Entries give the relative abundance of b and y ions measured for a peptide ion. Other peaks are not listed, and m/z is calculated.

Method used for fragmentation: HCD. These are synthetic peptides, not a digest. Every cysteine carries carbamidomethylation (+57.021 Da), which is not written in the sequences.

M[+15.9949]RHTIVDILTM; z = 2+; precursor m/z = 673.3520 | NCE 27
> 150.06 : 6 y1
> 251.11 : 33 y2
> 435.22 : 100 b7^2+
> 491.76 : 70 b8^2+
> 548.30 : 28 b9^2+
> 598.83 : 20 b10^2+
> 655.33 : 20 b5
> 754.40 : 9 b6
> 869.43 : 22 b7
> 982.51 : 21 b8
> 1095.60 : 33 b9

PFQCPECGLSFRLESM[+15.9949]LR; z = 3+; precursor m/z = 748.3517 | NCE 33
> 175.12 : 21 y1
> 245.13 : 30 b2
> 288.20 : 3 y2
> 373.19 : 29 b3
> 522.27 : 5 y4
> 533.22 : 8 b4
> 577.80 : 4 y9^2+
> 662.86 : 7 y11^2+
> 740.33 : 4 b12^2+
> 742.87 : 17 y12^2+
> 764.40 : 4 y6
> 807.39 : 6 y13^2+
> 855.92 : 100 y14^2+
> 861.39 : 5 b14^2+
> 904.91 : 4 b15^2+
> 935.93 : 54 y15^2+
> 999.96 : 39 y16^2+
> 1073.50 : 21 y17^2+

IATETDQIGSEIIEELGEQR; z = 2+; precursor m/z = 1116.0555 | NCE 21
> 175.12 : 14 y1
> 185.13 : 2 b2
> 286.18 : 3 b3
> 303.18 : 19 y2
> 415.22 : 7 b4
> 432.22 : 10 y3
> 489.24 : 65 y4
> 516.27 : 5 b5
> 602.33 : 28 y5
> 631.29 : 12 b6
> 731.37 : 33 y6
> 759.35 : 29 b7
> 860.41 : 53 y7
> 872.44 : 60 b8
> 908.95 : 3 y16^2+
> 929.46 : 11 b9
> 973.49 : 44 y8
> 1016.49 : 6 b10
> 1023.99 : 19 y18^2+
> 1059.51 : 3 y19^2+
> 1086.58 : 24 y9
> 1145.53 : 15 b11
> 1215.62 : 14 y10
> 1258.62 : 21 b12
> 1302.65 : 15 y11
> 1359.68 : 100 y12
> 1371.70 : 18 b13
> 1472.76 : 22 y13
> 1500.74 : 9 b14
> 1600.82 : 7 y14
> 1629.79 : 7 b15
> 1715.84 : 8 y15
> 1742.87 : 9 b16
> 1799.89 : 2 b17
> 1816.89 : 5 y16
> 1928.93 : 3 b18

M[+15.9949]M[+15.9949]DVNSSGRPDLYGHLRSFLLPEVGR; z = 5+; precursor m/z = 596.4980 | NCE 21
> 175.12 : 1 y1
> 232.14 : 2 y2
> 279.16 : 100 y5^2+
> 295.08 : 2 b2
> 331.21 : 8 y3
> 335.70 : 4 y6^2+
> 410.11 : 1 b3
> 460.25 : 7 y4
> 475.28 : 1 y12^3+
> 494.28 : 1 y13^3+
> 509.17 : 1 b4
> 548.64 : 1 y14^3+
> 557.30 : 82 y5
> 564.91 : 2 b15^3+
> 586.33 : 4 y15^3+
> 587.34 : 2 y10^2+
> 611.74 : 3 b11^2+
> 657.03 : 1 y17^3+
> 668.29 : 1 b12^2+
> 670.39 : 2 y6
> 683.65 : 1 b18^3+
> 728.07 : 1 y19^3+
> 732.67 : 5 b19^3+
> 740.92 : 1 y13^2+
> 757.08 : 1 y20^3+
> 770.36 : 39 b20^3+
> 786.09 : 1 y21^3+
> 808.06 : 32 b21^3+
> 824.10 : 1 y22^3+
> 1155.04 : 2 b20^2+

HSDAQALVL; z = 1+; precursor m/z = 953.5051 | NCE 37
> 225.10 : 91 b2
> 340.13 : 59 b3
> 411.16 : 67 b4
> 539.22 : 88 b5
> 610.26 : 100 b6
> 723.34 : 36 b7

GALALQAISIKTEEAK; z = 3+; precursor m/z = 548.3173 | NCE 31
> 129.07 : 11 b2
> 147.11 : 11 y1
> 218.15 : 21 y2
> 242.15 : 67 b3
> 313.19 : 53 b4
> 347.19 : 4 y3
> 353.19 : 1 y6^2+
> 426.27 : 6 b5
> 453.25 : 10 y8^2+
> 476.24 : 3 y4
> 509.79 : 9 y9^2+
> 545.31 : 30 y10^2+
> 577.28 : 14 y5
> 609.34 : 50 y11^2+
> 625.37 : 1 b7
> 665.88 : 93 y12^2+
> 701.40 : 100 y13^2+
> 705.38 : 18 y6
> 713.40 : 2 b14^2+
> 748.92 : 1 b15^2+
> 757.94 : 26 y14^2+
> 818.46 : 12 y7
> 905.49 : 49 y8
> 1018.58 : 25 y9
> 1089.61 : 37 y10
> 1217.67 : 5 y11

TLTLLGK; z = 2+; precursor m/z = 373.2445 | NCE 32
> 147.11 : 33 y1
> 204.13 : 100 y2
> 215.14 : 81 b2
> 316.19 : 6 b3
> 317.22 : 99 y3
> 430.30 : 26 y4
> 531.35 : 90 y5
> 644.43 : 11 y6

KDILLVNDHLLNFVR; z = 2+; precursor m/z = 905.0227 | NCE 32
> 175.12 : 23 y1
> 244.13 : 35 b2
> 274.19 : 4 y2
> 357.21 : 50 b3
> 421.26 : 8 y3
> 449.77 : 2 y7^2+
> 470.30 : 41 b4
> 535.30 : 17 y4
> 564.30 : 2 y9^2+
> 583.38 : 33 b5
> 613.84 : 8 y10^2+
> 648.38 : 23 y5
> 670.38 : 12 y11^2+
> 682.45 : 22 b6
> 726.92 : 16 y12^2+
> 761.47 : 16 y6
> 768.43 : 2 b13^2+
> 783.46 : 21 y13^2+
> 796.49 : 4 b7
> 840.98 : 9 y14^2+
> 898.53 : 73 y7
> 911.52 : 10 b8
> 1013.55 : 25 y8
> 1048.58 : 6 b9
> 1127.60 : 100 y9
> 1161.66 : 7 b10
> 1226.66 : 95 y10
> 1274.75 : 4 b11
> 1339.75 : 65 y11
> 1388.79 : 2 b12
> 1452.83 : 29 y12
> 1565.92 : 4 y13
> 1634.93 : 3 b14
> 1680.94 : 5 y14

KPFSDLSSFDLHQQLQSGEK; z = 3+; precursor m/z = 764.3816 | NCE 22
> 147.11 : 17 y1
> 226.15 : 19 b2
> 333.18 : 9 y3
> 420.21 : 10 y4
> 527.77 : 32 y9^2+
> 562.77 : 9 b10^2+
> 575.28 : 10 b5
> 584.31 : 100 y10^2+
> 661.35 : 10 y6
> 687.84 : 32 b12^2+
> 715.36 : 14 y12^2+
> 751.87 : 15 b13^2+
> 789.41 : 14 y7
> 802.39 : 12 y14^2+
> 815.90 : 13 b14^2+
> 858.93 : 10 y15^2+
> 872.44 : 11 b15^2+
> 917.47 : 18 y8
> 936.47 : 11 b16^2+
> 959.96 : 20 y17^2+
> 1033.49 : 47 y18^2+
> 1054.53 : 10 y9
> 1073.02 : 25 b19^2+
> 1082.02 : 67 y19^2+
> 1124.53 : 52 b10
> 1237.61 : 18 b11

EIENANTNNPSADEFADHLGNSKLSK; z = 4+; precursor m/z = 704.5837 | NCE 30
> 147.11 : 5 y1
> 234.14 : 10 y2
> 243.13 : 14 b2
> 347.23 : 8 y3
> 372.18 : 4 b3
> 475.32 : 2 y4
> 486.22 : 3 b4
> 492.29 : 6 y9^2+
> 549.80 : 2 y10^2+
> 557.26 : 10 b5
> 562.36 : 2 y5
> 585.32 : 6 y11^2+
> 605.97 : 43 y17^3+
> 643.98 : 4 y18^3+
> 658.85 : 10 y12^2+
> 671.30 : 5 b6
> 676.40 : 2 y6
> 723.37 : 15 y13^2+
> 733.42 : 16 y7
> 780.89 : 24 y14^2+
> 816.40 : 31 y15^2+
> 846.50 : 5 y8
> 859.92 : 27 y16^2+
> 886.39 : 4 b8
> 908.45 : 100 y17^2+
> 965.47 : 14 y18^2+
> 1000.43 : 6 b9
> 1022.49 : 4 y19^2+
> 1073.01 : 2 y20^2+
> 1098.59 : 4 y10
> 1169.63 : 3 y11
> 1445.74 : 2 y13

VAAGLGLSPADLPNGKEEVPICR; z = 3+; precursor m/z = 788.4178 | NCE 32
> 171.11 : 50 b2
> 175.12 : 7 y1
> 242.15 : 18 b3
> 273.15 : 2 y4^2+
> 299.17 : 29 b4
> 335.15 : 3 y2
> 412.26 : 13 b5
> 448.23 : 2 y3
> 469.28 : 7 b6
> 544.28 : 3 y9^2+
> 545.29 : 58 y4
> 582.36 : 3 b7
> 601.30 : 2 y10^2+
> 644.35 : 16 y5
> 649.83 : 39 y11^2+
> 669.39 : 3 b8
> 706.37 : 37 y12^2+
> 763.89 : 9 y13^2+
> 773.40 : 10 y6
> 799.40 : 5 y14^2+
> 847.93 : 100 y15^2+
> 891.45 : 68 y16^2+
> 902.44 : 20 y7
> 947.99 : 10 y17^2+
> 976.50 : 64 y18^2+
> 1030.54 : 3 y8
> 1033.04 : 8 y19^2+
> 1061.55 : 11 y20^2+
> 1087.56 : 11 y9
> 1097.07 : 8 y21^2+
> 1132.59 : 3 y22^2+
> 1201.60 : 7 y10
> 1298.65 : 72 y11
> 1411.74 : 9 y12
> 1526.76 : 3 y13
> 1597.80 : 2 y14
> 1694.85 : 7 y15

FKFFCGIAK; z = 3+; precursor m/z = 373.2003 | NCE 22
> 147.11 : 22 y1
> 166.12 : 2 y3^2+
> 194.63 : 3 y4^2+
> 218.15 : 48 y2
> 274.65 : 15 y5^2+
> 276.17 : 15 b2
> 285.66 : 1 b4^2+
> 331.23 : 13 y3
> 348.18 : 5 y6^2+
> 365.67 : 9 b5^2+
> 388.26 : 100 y4
> 394.18 : 2 b6^2+
> 421.72 : 9 y7^2+
> 423.24 : 12 b3
> 450.73 : 1 b7^2+
> 485.76 : 86 y8^2+
> 548.29 : 25 y5
> 570.31 : 9 b4
> 695.35 : 9 y6
> 730.34 : 1 b5
> 787.36 : 7 b6
> 842.42 : 8 y7
> 900.44 : 1 b7